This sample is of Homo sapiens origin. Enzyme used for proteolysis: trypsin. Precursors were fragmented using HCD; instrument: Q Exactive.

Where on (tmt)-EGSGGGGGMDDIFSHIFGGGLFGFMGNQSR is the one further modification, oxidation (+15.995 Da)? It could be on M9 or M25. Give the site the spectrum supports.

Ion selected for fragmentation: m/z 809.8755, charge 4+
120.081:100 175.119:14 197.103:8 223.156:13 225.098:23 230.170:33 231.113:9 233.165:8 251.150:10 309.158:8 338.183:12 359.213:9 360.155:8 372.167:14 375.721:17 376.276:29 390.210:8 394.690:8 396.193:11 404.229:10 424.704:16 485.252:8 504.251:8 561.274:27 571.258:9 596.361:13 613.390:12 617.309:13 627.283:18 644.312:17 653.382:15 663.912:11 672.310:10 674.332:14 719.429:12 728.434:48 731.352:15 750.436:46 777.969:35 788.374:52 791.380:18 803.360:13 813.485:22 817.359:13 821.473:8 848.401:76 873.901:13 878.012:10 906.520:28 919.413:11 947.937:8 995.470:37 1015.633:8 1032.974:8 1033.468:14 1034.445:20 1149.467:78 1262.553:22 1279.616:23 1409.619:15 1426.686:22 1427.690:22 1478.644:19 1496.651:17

The site is M25: (tmt)-EGSGGGGGMDDIFSHIFGGGLFGFM(ox)GNQSR. It is M25, and not M9, that fits b10+ at 1034.445, b11+ at 1149.467 and b12+ at 1262.553.

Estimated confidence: 99%
Peak annotations: 120.081 is immonium F, 175.119 is y1+, 197.103 is int SH-CO, 223.156 is int HI-CO, 225.098 is int SH, 230.170 is intact tag, 251.150 is int HI, 338.183 is int SHI, 359.213 is b1+, 372.167 is int FSH, 390.210 is y3+, 485.252 is b3-H2O+, 504.251 is y4+, 561.274 is y5+, 617.309 is b5+, 644.312 is y6-CH4SO+, 672.310 is y13++, 674.332 is b6+, 731.352 is b7+, 788.374 is b8+, 791.380 is y7-CH4SO+, 817.359 is b15++, 848.401 is y8-CH4SO+, 873.901 is b16++, 919.413 is b9+, 995.470 is y9-CH4SO+, 1032.974 is b20++, 1033.468 is b20++ iso1, 1034.445 is b10+, 1149.467 is b11+, 1262.553 is b12+, 1279.616 is y13-CH4SO+, 1409.619 is b13+, 1426.686 is y14-CH4SO+, 1427.690 is y14-CH4SO+ iso1, 1478.644 is b14-H2O+, 1496.651 is b14+